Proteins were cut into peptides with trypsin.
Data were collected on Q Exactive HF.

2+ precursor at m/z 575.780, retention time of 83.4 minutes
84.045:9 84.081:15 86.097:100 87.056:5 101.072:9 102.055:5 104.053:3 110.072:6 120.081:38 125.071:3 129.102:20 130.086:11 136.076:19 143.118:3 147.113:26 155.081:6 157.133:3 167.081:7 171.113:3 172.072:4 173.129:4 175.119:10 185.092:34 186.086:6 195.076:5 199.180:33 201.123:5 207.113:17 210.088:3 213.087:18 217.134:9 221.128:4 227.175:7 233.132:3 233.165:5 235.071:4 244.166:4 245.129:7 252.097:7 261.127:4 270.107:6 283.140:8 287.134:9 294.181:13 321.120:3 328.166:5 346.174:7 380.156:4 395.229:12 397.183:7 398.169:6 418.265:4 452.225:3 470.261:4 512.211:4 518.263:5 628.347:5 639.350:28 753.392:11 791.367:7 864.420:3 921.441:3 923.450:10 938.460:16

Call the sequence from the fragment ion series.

The precursor's neutral mass is 1149.545 Da, given m/z 575.780 and charge 2+.

y ions read from the C-terminal end; the starting point is water plus a proton (19.018):
y1 147.113: +128.095 = K
y2 294.181: +147.068 = F
y3 395.229: +101.048 = T
y5 639.350: +244.121 = a gap, perhaps F + P, or L/I + M
y6 753.392: +114.042 = N
Delta (MH+ - last y): 397.16 = a gap, left open

The b series is read from the N-terminus and starts from a proton (1.007):
b2 213.087: +212.080 = a gap, perhaps D + P
b3 270.107: +57.020 = G
b4 398.169: +128.062 = Q
b5 512.211: +114.042 = N

So far the sequence reads <212.080>GQN<244.121>TFK, with masses in place of the unread parts.

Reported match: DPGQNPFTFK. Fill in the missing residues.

The gap of 212.080 is DP, calculated 212.080.
The gap of 244.121 is PF, calculated 244.121.
The whole peptide comes to 1149.545 Da, against 1149.545 measured.

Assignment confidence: 0.99
Fragment matches:
mz,ion
147.113,y1
294.181,y2
395.229,y3
639.350,y5
753.392,y6
518.263,y9(2+)
213.087,b2
270.107,b3
398.169,b4
512.211,b5
129.102,y1-18
130.086,y1-17
864.420,y7-17
921.441,y8-17
195.076,b2-18
252.097,b3-18
380.156,b4-18
185.092,a2
283.140,PGQ internal
328.166,PFT-18 internal
346.174,PFT internal
397.183,PGQN internal
84.045,imm. Q-17
84.081,imm. K-17
87.056,imm. N
101.072,imm. Q
120.081,imm. F